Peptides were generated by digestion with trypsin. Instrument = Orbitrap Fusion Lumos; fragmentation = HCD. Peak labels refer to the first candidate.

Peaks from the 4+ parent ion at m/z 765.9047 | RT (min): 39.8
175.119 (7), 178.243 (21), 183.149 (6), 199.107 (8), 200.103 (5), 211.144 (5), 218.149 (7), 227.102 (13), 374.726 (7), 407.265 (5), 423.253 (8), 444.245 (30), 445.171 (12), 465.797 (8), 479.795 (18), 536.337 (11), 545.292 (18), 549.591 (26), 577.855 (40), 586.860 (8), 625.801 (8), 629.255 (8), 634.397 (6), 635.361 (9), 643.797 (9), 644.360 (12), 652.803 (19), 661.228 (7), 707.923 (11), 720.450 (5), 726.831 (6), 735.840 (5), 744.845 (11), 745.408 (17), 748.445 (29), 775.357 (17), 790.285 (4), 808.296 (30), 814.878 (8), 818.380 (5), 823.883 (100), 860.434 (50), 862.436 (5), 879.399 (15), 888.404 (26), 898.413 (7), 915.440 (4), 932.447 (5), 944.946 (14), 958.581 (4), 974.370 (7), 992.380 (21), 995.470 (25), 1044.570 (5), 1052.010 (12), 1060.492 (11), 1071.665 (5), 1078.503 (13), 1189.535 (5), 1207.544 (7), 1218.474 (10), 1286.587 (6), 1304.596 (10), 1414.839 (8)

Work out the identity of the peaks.
175.119 y1 +R; 862.436 y7; 625.801 y11 2+; 726.831 y13 2+ +SD; 775.357 y14 2+ +P; 823.883 y15 2+ +P; 549.591 y15 3+; 888.404 y16 2+ +E; 944.946 y17 2+ +I; 995.470 y18 2+ +T; 1052.010 y19 2+ +L; 635.361 b5; 748.445 b6 +L; 374.726 b6 2+; 423.253 b7 2+ +P; 958.581 b8 +L; 479.795 b8 2+; 1071.665 b9 +L; 536.337 b9 2+; 586.860 b10 2+ +T; 1414.839 b12 +IE; 707.923 b12 2+; 814.878 y15-H2O 2+; 879.399 y16-H2O 2+; 577.855 b10-H2O 2+; 634.397 b11-H2O 2+; 720.450 a6; 183.149 int(LP-CO); 199.107 int(EP-CO); 211.144 int(LP); 227.102 int(EP)

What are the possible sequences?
{"LRVEHLPLLTIEPPSDSSVDLSDRSER": "very strong, 99%"}

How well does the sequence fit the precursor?
m/z (calc) = 765.9045; error = +0.3 ppm.